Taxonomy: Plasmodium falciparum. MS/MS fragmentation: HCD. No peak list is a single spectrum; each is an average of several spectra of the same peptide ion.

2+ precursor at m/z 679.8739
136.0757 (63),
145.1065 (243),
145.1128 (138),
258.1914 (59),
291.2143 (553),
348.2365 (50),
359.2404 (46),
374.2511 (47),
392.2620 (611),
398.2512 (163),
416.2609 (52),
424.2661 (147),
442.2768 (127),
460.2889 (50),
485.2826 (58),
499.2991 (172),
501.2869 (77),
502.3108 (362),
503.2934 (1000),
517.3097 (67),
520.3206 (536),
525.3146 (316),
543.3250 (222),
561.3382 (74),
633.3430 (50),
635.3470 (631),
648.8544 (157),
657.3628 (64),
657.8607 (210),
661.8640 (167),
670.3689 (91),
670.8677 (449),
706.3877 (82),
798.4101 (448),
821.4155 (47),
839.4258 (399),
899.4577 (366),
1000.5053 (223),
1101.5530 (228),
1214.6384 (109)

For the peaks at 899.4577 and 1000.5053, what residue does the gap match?
Taking the difference yields 101.0476, in agreement with threonine (T), residue mass 101.0477.

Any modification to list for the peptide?
Yes, as follows: an iTRAQ 4-plex tag on the N-terminus and an iTRAQ 4-plex tag on K9.

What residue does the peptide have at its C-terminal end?
Lysine (K).

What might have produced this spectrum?
1. (itraq4)-LTTTYDQTK(itraq4) (99%)

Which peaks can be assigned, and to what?
Y immonium 136.0757
whole tag 145.1065
b1 258.1914
y1 291.2143
b2 359.2404
y2-H2O 374.2511
y2 392.2620
b3-H2O 442.2768
b3 460.2889
y3-H2O 502.3108
y3-NH3 503.2934
y3 520.3206
b4-H2O 543.3250
b4 561.3382
y4 635.3470
precursor-H2O++ 670.8677
b5-H2O 706.3877
y5 798.4101
b6-H2O 821.4155
b6 839.4258
y6 899.4577
y7 1000.5053
y8 1101.5530

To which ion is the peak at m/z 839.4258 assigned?
mz=839.4258; ion=b6; description=the first 6 residues (LTTTYD), charge 1+